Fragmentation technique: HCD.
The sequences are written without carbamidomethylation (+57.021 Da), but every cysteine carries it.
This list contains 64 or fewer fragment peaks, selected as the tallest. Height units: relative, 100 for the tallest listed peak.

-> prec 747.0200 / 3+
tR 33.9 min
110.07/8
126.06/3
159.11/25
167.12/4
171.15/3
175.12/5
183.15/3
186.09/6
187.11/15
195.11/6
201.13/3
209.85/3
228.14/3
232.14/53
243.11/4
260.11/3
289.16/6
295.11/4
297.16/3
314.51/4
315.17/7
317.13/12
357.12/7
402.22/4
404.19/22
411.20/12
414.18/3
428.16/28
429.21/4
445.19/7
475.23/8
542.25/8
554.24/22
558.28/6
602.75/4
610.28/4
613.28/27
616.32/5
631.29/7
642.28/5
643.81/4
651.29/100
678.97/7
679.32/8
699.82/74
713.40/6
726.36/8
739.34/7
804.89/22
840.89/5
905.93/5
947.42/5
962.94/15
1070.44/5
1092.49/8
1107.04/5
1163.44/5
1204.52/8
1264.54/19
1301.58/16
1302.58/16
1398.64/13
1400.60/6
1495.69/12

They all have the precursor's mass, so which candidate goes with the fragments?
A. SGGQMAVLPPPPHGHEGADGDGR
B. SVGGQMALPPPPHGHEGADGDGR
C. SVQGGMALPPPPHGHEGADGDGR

Candidate C: SVQGGMALPPPPHGHEGADGDGR. Matched b and y ions stand at 14 for A, 17 for B and 19 for C.

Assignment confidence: 0.99
Fragment assignments:
y1	175.12
y2	232.14
y4	404.19
y5 2+	260.11
y11 2+	554.24
y12	1204.52
y12 2+	602.75
y13	1301.58
y13 2+	651.29
y14	1398.64
y14 2+	699.82
y15	1495.69
y16 2+	804.89
y18 2+	905.93
y20 2+	962.94
b2	187.11
b3	315.17
b5	429.21
b7	631.29
y13-H2O 2+	642.28
y15-H2O 2+	739.34
b3-H2O	297.16
b5-H2O	411.20
b6-H2O	542.25
b7-H2O	613.28
b8-H2O	726.36
a2	159.11
int PP-CO	167.12
int QG	186.09
int PP	195.11
int VQ	228.14
int QGG	243.11
int GGMA	317.13
H immonium	110.07
y13 iso1	1302.58